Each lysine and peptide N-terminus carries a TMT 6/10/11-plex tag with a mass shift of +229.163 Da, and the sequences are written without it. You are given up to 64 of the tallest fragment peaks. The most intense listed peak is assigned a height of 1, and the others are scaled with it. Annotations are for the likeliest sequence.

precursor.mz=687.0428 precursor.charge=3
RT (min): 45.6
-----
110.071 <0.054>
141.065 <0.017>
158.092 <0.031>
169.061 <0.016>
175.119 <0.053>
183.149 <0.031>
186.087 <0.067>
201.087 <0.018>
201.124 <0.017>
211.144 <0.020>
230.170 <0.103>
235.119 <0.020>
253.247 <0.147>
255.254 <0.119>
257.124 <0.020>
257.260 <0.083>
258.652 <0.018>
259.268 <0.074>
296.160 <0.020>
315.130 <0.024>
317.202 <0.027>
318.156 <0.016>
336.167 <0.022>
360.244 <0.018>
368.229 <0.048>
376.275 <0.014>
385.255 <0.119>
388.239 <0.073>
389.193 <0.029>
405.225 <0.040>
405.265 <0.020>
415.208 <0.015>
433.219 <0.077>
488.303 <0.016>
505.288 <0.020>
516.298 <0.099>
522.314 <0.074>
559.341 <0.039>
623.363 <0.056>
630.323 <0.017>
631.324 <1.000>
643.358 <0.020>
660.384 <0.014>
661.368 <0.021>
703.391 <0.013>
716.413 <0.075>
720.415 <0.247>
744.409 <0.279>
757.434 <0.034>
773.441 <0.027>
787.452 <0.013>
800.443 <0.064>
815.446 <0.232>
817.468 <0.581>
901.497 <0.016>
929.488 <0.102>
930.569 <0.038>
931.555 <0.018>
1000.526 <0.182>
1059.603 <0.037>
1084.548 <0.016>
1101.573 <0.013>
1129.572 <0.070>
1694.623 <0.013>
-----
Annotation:
ion	m/z
y1+	175.119
y3+	385.255
y4+	522.314
y5+	623.363
y6+	720.415
y7+	817.468
y9+	1059.603
b1+	317.202
b2+	388.239
b3+	516.298
b4+	631.324
b5+	744.409
b6+	815.446
b7+	929.488
b8+	1000.526
b9+	1129.572
y1-NH3+	158.092
y3-NH3+	368.229
y4-NH3+	505.288
y6-NH3+	703.391
y7-NH3+	800.443
a2+	360.244
a3+	488.303
a5+	716.413
a6+	787.452
a7+	901.497
a9+	1101.573
internal LP-CO	183.149
internal AN	186.087
internal AE	201.087
internal LP	211.144
internal HP	235.119
internal ANA	257.124
internal PPT	296.160
internal AQD	315.130
internal PTH-H2O	318.156
internal PTH	336.167
internal PPTH	433.219
internal PPTHPI	643.358
Imm-H	110.071
intact tag	230.170
Call: SAQDIANAELPPTHPIR [99%]
Modifications: only the fixed ones; Error: +0.2 ppm; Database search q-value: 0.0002; Residues whose order the peaks leave open: P15-I16

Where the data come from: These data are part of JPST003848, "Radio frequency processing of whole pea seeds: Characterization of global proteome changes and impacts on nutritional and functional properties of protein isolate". The specimen is from Lathyrus oleraceus subsp. oleraceus. Sample conditions: material: seed protein isolate. Digestion was done with trypsin. Tandem mass spectra were obtained on Q Exactive.